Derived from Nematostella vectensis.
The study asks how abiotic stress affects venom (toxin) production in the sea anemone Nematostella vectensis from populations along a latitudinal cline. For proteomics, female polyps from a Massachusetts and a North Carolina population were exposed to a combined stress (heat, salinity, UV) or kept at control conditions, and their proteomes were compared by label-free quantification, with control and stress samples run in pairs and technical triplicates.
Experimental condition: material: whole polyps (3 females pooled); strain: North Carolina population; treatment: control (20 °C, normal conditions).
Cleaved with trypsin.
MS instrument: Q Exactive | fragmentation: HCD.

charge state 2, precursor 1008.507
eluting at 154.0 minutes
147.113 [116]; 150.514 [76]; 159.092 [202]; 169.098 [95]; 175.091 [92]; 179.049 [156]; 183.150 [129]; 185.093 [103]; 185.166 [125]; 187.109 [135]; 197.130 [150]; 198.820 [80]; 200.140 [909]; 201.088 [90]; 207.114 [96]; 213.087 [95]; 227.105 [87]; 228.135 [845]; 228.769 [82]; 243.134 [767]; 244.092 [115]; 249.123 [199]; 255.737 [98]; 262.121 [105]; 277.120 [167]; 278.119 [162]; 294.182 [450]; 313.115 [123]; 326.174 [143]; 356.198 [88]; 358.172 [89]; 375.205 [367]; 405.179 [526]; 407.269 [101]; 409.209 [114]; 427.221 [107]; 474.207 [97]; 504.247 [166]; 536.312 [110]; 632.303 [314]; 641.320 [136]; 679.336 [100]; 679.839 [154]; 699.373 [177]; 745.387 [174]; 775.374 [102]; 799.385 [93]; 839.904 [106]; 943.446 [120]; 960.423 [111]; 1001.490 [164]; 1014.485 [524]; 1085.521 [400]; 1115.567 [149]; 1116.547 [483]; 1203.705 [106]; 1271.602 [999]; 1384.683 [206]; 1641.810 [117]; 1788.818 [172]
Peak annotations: y1 +K (147.113); y2 +F (294.182); y3 +I (407.269); y4 +E (536.312); y5 +Y (699.373); y7 +ED (943.446); y8 +A (1014.485); y9 +A (1085.521); y10 +W (1271.602); y11 +I (1384.683); b2 +NI (228.135); b3 +F (375.205); b4 +E (504.247); b5 +Q (632.303); b6 +I (745.387); b3-NH3 (358.172); a2 (200.140); internal AE (201.088); internal EI (243.134); internal FE-CO (249.123); internal FE (277.120); internal FEQ (405.179); imm(W) (159.092)
Top hit: NIFEQIWAAEDYEIFK
Probability: 90%
Also possible: n/a
Modified residues: none
Chemical formula: C96H134N20O28
Bond coverage: 13 of 15
Source protein: Cilia- and flagella-associated protein 36 (NEMVEDRAFT_v1g212454, A7SHQ3)
Residues: 94-109
Taxon: Nematostella vectensis
Neutral mass: 2014.999 Da